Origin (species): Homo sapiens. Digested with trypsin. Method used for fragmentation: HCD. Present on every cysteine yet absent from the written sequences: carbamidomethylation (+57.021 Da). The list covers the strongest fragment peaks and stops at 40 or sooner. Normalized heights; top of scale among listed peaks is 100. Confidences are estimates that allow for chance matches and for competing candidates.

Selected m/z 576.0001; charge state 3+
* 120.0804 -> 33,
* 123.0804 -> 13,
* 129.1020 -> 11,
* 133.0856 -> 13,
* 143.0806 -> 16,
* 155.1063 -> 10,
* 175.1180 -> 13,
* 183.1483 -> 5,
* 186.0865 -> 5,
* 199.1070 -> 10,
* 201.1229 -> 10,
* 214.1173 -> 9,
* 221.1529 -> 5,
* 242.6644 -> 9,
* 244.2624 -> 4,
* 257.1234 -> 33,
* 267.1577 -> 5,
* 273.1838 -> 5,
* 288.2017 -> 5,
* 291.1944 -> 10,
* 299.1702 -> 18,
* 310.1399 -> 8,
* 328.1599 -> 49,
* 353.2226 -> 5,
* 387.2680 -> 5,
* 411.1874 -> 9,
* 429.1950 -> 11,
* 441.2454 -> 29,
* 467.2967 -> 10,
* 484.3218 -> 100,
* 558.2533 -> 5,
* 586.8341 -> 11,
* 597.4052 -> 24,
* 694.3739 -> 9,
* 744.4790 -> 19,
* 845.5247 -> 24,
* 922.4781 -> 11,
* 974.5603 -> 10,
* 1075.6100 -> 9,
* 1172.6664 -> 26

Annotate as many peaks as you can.
175.1180 = y(1) | 288.2017 = y(2) | 387.2680 = y(3) | 484.3218 = y(4) | 242.6644 = y(4)^2+ | 597.4052 = y(5) | 744.4790 = y(6) | 845.5247 = y(7) | 974.5603 = y(8) | 1075.6100 = y(9) | 1172.6664 = y(10) | 586.8341 = y(10)^2+ | 143.0806 = b(1) | 257.1234 = b(2) | 328.1599 = b(3) | 441.2454 = b(4) | 467.2967 = y(4)-NH3 | 186.0865 = NA internal | 199.1070 = PT internal | 299.1702 = NAL internal | 429.1950 = PTET internal | 120.0804 = Imm-F

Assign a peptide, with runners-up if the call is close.
(carb)-VNALLPTETFIPVIR
Reliability: 99%

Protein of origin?
HEAT repeat-containing protein 1 (HEATR1, Q9H583), residues 1591 to 1605.

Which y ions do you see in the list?
y1, y2, y3, y4, y5, y6, y7, y8, y9 and y10.